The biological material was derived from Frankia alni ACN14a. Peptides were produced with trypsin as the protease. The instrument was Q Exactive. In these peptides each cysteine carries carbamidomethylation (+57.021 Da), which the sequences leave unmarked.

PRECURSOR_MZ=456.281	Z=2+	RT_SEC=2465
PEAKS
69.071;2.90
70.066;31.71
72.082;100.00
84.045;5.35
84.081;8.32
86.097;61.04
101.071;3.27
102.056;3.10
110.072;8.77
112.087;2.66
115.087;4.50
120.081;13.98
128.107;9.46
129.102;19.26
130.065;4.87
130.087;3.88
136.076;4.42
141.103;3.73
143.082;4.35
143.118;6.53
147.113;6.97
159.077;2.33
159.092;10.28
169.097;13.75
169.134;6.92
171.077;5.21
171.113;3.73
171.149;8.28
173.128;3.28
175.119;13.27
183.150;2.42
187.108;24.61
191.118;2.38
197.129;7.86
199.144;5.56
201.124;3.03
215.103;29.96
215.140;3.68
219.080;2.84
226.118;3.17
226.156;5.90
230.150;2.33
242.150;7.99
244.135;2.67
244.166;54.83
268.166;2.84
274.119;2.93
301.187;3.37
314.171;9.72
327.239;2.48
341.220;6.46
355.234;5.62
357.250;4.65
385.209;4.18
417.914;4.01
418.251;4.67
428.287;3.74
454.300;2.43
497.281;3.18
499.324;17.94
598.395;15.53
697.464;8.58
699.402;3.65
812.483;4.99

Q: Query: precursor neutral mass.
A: 910.547 Da, obtained as 2 × (m/z − 1.00728).

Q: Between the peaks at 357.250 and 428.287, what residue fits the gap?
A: The residue matching the gap of 71.037 is alanine (A), residue mass 71.037.

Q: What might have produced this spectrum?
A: VDVVAALPK (very high, 99%)

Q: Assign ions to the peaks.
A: [(70.066, "imm P"), (72.082, "imm V"), (84.081, "imm K-NH3"), (86.097, "imm L/I"), (115.087, "int. AA-CO"), (129.102, "y1-H2O"), (130.087, "y1-NH3"), (143.082, "int. AA"), (143.118, "int. VA-CO"), (147.113, "y1"), (171.113, "int. VA"), (171.149, "int. VV-CO"), (187.108, "a2"), (199.144, "int. VV"), (215.103, "b2"), (226.156, "y2-H2O"), (242.150, "int. VAA"), (244.166, "y2"), (314.171, "b3"), (341.220, "int. VVAA"), (355.234, "int. VAAL"), (357.250, "y3"), (385.209, "int. DVVA"), (428.287, "y4"), (499.324, "y5"), (598.395, "y6"), (697.464, "y7"), (812.483, "y8")]

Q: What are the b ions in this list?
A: b2 and b3.

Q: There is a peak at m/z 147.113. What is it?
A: m/z 147.113 is due to y1, that is, the last residue (K), charge 1+.